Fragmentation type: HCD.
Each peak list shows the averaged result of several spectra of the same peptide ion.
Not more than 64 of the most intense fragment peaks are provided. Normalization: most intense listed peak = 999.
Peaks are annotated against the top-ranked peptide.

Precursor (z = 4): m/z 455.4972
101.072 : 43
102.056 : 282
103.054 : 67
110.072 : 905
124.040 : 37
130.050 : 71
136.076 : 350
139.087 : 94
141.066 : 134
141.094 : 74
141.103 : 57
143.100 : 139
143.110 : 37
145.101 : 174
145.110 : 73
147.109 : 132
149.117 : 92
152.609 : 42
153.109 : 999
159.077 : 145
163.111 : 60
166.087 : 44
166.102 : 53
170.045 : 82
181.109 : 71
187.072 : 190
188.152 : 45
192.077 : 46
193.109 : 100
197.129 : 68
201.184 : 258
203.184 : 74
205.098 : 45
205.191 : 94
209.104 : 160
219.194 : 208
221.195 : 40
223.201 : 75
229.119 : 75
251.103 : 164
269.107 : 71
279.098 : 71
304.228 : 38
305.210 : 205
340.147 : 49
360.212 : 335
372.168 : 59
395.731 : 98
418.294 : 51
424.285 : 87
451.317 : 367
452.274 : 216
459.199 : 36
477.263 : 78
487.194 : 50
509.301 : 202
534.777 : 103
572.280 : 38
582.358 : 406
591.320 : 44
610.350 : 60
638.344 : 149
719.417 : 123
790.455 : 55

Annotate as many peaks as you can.
y1 +K(itraq8) at 451.317, y2 +M at 582.358, y3 +H at 719.417, y3^2 at 360.212, y4 +A at 790.455, y4^2 at 395.731, y5^2 +Y at 477.263, y6^2 +D at 534.777, y7^2 +L at 591.320, b2 +(itraq8)-FG at 509.301, b3 +E at 638.344, a1 at 424.285, a3 at 610.350, GE-CO internal at 159.077, AH-CO internal at 181.109, GE internal at 187.072, AH internal at 209.104, LD internal at 229.119, DY-CO internal at 251.103, HM internal at 269.107, DY internal at 279.098, AHM internal at 340.147, YAH internal at 372.168, DYAH internal at 487.194, E immonium at 102.056, H immonium at 110.072, Y immonium at 136.076, intact tag at 305.210

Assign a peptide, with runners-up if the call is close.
{"(itraq8)-FGELDYAHMK(itraq8)": "near certain"}

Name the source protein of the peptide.
Chaperone protein ClpB (clpB, P63284), residues 729 to 738.